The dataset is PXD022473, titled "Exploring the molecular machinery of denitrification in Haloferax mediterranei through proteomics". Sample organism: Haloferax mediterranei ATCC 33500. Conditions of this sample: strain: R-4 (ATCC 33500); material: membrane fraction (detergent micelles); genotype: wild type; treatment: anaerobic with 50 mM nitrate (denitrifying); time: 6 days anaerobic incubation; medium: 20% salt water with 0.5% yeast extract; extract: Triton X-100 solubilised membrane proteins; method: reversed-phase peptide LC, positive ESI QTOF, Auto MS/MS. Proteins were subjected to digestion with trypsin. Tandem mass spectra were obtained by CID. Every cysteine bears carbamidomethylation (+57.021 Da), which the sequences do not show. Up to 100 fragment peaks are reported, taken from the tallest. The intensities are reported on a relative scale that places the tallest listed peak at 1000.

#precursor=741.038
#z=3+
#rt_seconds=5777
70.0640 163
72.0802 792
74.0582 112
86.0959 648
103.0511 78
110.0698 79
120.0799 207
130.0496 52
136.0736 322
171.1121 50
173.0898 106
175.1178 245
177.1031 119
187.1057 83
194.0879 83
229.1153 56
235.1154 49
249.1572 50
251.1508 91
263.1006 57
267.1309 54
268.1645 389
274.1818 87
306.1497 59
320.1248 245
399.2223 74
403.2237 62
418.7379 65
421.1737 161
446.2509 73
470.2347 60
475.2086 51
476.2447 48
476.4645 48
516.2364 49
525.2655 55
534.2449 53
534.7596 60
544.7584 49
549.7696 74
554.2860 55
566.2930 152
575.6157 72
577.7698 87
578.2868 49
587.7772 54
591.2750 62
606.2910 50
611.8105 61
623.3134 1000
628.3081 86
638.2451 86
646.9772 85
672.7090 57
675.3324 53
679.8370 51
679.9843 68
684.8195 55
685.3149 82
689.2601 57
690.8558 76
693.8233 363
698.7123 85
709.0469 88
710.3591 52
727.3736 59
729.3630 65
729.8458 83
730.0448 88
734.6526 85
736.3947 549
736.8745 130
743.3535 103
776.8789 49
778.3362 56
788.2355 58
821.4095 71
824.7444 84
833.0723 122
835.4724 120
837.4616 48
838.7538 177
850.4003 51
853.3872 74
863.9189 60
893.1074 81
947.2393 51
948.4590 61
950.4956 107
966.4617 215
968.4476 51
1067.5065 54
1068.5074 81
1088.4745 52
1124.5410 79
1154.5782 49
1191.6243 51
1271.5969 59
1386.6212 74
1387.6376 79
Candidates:
  EVGPHEFGITGFDVLGYEVR (0.99)
Chemical formula: C102H149N25O31 | Matched intensity: 57% | Bonds covered: 13 of 19 | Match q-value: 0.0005 | Organism: Haloferax mediterranei | Precursor neutral mass: 2220.092 Da | Order taken from the database: E1-V2, G3-G8
Fragment matches:
m/z 70.0640: imm(P)
m/z 72.0802: imm(V)
m/z 74.0582: imm(T)
m/z 86.0959: imm(L/I)
m/z 110.0698: imm(H)
m/z 120.0799: imm(F)
m/z 136.0736: imm(Y)
m/z 171.1121: internal-GI
m/z 175.1178: y1
m/z 229.1153: b2
m/z 235.1154: internal-PH
m/z 263.1006: internal-FD
m/z 274.1818: y2
m/z 320.1248: internal-GFD
m/z 403.2237: y3
m/z 525.2655: b10-H2O^2
m/z 566.2930: y4
m/z 606.2910: y5-NH3
m/z 623.3134: y5
m/z 628.3081: y11^2
m/z 684.8195: b13-H2O^2
m/z 685.3149: b13-H2O^2 13C
m/z 693.8233: b13^2
m/z 736.3947: y6
m/z 743.3535: b14^2
m/z 778.3362: b7-H2O
m/z 835.4724: y7
m/z 853.3872: b8
m/z 948.4590: b9-H2O
m/z 950.4956: y8
m/z 966.4617: b9
m/z 1067.5065: b10
m/z 1124.5410: b11
m/z 1154.5782: y10
m/z 1271.5969: b12
m/z 1386.6212: b13